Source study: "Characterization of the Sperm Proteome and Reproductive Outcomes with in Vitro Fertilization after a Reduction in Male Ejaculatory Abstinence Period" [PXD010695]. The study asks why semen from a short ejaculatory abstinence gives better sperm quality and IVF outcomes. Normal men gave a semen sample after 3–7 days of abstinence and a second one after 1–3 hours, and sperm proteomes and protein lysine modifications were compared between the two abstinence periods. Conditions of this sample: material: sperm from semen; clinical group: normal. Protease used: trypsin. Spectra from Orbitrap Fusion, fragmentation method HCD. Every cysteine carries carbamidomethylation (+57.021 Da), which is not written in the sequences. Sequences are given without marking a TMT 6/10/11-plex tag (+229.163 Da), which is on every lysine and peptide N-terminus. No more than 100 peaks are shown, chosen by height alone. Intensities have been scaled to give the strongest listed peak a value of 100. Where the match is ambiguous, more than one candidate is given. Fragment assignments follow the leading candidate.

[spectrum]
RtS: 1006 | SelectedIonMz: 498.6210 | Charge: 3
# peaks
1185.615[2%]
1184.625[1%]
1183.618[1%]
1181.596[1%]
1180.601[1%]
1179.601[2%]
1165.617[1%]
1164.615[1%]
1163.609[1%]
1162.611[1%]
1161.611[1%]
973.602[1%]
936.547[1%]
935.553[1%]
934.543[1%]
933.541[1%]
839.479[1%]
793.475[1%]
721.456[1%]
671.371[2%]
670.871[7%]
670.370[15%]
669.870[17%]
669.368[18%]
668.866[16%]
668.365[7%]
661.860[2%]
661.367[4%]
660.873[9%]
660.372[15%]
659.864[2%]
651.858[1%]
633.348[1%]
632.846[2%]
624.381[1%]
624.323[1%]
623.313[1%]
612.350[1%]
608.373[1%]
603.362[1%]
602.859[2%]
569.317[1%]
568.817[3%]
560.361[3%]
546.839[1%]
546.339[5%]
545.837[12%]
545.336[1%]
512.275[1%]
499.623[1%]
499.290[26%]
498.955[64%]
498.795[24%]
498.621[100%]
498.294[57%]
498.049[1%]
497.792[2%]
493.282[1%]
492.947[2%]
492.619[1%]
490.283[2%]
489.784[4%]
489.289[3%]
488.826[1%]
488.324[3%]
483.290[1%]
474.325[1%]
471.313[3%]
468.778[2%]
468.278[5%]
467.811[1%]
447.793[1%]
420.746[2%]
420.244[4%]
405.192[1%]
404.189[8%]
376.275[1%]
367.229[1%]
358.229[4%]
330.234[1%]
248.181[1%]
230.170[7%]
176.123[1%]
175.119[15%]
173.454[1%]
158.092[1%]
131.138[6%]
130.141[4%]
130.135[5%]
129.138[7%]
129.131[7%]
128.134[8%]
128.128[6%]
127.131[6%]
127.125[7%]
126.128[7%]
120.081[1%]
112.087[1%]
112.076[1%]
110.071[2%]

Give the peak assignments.
112.087 (immonium R-NH3); 120.081 (immonium F); 126.128 (tag reporter); 127.125 (tag reporter); 127.131 (tag reporter); 128.128 (tag reporter); 128.134 (tag reporter); 129.131 (tag reporter); 129.138 (tag reporter); 130.135 (tag reporter); 130.141 (tag reporter); 131.138 (tag reporter); 158.092 (y1-NH3); 175.119 (y1); 176.123 (y1 M+1); 230.170 (whole tag); 330.234 (a1); 358.229 (b1); 404.189 (y3); 405.192 (y3 M+1); 471.313 (b2); 488.324 (b4²⁺); 488.826 (b4²⁺ M+1); 492.619 (prec-H2O³⁺); 492.947 (prec-NH3³⁺); 493.282 (prec-NH3³⁺ M+1); 498.621 (prec³⁺); 498.955 (prec³⁺ M+1); 499.290 (prec³⁺ M+2); 499.623 (prec³⁺ M+3); 512.275 (y6²⁺); 545.837 (b5²⁺); 546.339 (b5²⁺ M+1); 546.839 (b5²⁺ M+2); 568.817 (y7²⁺); 569.317 (y7²⁺ M+1); 602.859 (b6²⁺); 603.362 (b6²⁺ M+1); 651.858 (b7-NH3²⁺); 660.372 (b7²⁺); 660.873 (b7²⁺ M+1)

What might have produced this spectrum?
QIFKDNDR (99%)

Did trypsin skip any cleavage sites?
Missed sites: 1, after K4.

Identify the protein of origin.
1-phosphatidylinositol 4,5-bisphosphate phosphodiesterase zeta-1 (PLCZ1, Q86YW0), residues 42 to 49.